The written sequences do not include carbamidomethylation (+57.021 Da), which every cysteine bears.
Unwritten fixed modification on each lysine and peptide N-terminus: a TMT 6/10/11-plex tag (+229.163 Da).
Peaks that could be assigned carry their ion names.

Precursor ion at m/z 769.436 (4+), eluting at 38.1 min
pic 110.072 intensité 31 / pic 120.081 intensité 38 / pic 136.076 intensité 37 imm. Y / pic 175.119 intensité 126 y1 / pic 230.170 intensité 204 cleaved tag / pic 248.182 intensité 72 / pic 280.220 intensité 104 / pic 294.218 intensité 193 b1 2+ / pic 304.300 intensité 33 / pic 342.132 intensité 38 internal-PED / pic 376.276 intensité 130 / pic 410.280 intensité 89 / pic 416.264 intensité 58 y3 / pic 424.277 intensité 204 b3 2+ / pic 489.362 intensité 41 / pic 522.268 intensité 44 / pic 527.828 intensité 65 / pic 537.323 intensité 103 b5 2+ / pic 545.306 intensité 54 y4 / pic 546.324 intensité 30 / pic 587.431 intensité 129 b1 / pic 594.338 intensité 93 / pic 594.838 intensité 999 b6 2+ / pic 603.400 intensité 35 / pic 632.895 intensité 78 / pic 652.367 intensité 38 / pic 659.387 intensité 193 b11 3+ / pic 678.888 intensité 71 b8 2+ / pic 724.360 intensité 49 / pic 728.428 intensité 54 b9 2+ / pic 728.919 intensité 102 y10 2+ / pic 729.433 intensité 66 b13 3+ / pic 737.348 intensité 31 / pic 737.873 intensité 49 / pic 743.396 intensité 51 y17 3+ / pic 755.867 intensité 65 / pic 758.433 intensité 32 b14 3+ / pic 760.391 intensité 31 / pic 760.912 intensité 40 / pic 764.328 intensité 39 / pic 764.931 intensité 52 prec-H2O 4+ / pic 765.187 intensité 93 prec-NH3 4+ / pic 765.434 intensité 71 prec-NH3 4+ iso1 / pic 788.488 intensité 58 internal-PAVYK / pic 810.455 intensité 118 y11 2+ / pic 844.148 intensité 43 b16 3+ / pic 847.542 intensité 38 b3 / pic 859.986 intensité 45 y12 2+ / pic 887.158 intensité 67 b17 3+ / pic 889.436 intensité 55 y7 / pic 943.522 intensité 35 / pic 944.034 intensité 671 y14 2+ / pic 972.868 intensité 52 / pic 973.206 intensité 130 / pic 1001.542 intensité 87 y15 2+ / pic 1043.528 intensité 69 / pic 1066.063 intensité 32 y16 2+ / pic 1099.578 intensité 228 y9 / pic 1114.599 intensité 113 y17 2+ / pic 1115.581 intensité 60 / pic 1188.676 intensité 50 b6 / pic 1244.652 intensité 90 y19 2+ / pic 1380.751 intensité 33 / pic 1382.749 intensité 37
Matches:
#1 KPYPEDPAVYKPLSQEELQR, confident
Modifications: only the fixed ones
Calculated monoisotopic mass: 3073.7057 Da
Cleavages seen: 14 of 19
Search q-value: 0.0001
From protein: CCR4-NOT transcription complex, subunit 4 (Cnot4, A0ABZ3NNF0)
Position in protein: 58-77
Organism: Rattus norvegicus
Precursor neutral mass: 3073.715 Da
Residues the ladder does not order: P2-Y3, P7-A8, P12-L13, Q15-E16, L18-Q19

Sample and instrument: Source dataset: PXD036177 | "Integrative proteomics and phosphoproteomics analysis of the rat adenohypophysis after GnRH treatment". Biological source: Rattus norvegicus. Recorded for this sample: material: adenohypophysis; multiplexed conditions: negative control and GnRH (gonadorelin) treated. Proteins were digested with trypsin. Acquisition details: instrument Q Exactive HF, fragmentation HCD.